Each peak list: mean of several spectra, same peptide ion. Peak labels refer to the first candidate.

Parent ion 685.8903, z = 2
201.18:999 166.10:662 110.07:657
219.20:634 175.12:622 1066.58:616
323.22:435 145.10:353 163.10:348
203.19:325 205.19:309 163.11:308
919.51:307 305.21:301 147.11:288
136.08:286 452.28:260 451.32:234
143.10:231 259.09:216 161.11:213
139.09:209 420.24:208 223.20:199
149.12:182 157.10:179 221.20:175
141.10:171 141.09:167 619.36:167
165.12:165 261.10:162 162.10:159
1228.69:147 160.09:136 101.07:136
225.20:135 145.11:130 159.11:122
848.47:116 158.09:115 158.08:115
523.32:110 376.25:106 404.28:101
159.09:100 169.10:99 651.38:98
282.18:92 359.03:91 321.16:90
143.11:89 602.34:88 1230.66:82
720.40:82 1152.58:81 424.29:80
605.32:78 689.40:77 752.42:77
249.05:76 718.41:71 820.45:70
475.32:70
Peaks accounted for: 101.07 = immonium Q | 136.08 = immonium Y | 158.09 = y1-NH3 | 175.12 = y1 | 305.21 = tag ion | 321.16 = y2-NH3 | 424.29 = a1 | 452.28 = b1 | 523.32 = b2 | 602.34 = y5-NH3 | 619.36 = y5 | 651.38 = b3 | 720.40 = y6 | 848.47 = y7 | 919.51 = y8
Candidate peptides:
* [+304.2054]-FAQTPALYR	very high, 99%
Modifications: an iTRAQ 8-plex tag on the N-terminus
Elemental formula: C57[13C]7H99N16[15N]O16
Theoretical neutral mass: 1369.7661 Da
Bonds covered: 5 of 8
Protein: Right origin-binding protein (rob, P0ACI0)
Position in protein: 96-104
Protein's organism: Escherichia coli

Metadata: The sample was sourced from Escherichia coli. The data were collected using HCD fragmentation.